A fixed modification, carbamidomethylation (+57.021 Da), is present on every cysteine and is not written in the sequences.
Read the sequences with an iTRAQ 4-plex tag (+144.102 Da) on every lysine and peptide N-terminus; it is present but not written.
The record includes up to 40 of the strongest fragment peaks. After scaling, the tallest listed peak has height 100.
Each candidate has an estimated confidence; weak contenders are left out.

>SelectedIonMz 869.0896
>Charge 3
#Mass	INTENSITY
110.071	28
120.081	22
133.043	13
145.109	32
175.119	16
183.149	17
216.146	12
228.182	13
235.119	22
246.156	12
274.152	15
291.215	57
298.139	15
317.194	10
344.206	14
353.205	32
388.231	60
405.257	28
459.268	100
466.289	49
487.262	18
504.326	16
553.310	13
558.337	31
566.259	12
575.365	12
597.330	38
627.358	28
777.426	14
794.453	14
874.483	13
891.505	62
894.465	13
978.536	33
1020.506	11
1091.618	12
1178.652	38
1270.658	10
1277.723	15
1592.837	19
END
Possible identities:
- AHIMPAEFSSCPLNSDEAVNK (confidence 99%)
PTMs: only the fixed ones
Chemical formula: C106[13C]6H177N29[15N]2O36S2
Monoisotopic mass: 2604.2556 Da
Explained intensity: 47%
Bonds covered: 10 of 20
Peak identities: 110.07 = H immonium, 120.08 = F immonium, 133.04 = C(cam) immonium, 145.11 = whole tag, 216.15 = b1, 291.22 = y1, 298.14 = int(PAE), 353.21 = b2, 388.23 = y2-NH3, 405.26 = y2, 466.29 = b3, 504.33 = y3, 558.34 = y4-NH3, 575.37 = y4, 597.33 = b4, 894.47 = b7, 1020.51 = y8

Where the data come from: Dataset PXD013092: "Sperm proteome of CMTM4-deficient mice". Material from Mus musculus was analysed. Sample conditions: material: sperm; itraq mix: Cmtm4 knockout and wild type. The proteins were cleaved with trypsin. What were the spectra measured on? Q Exactive.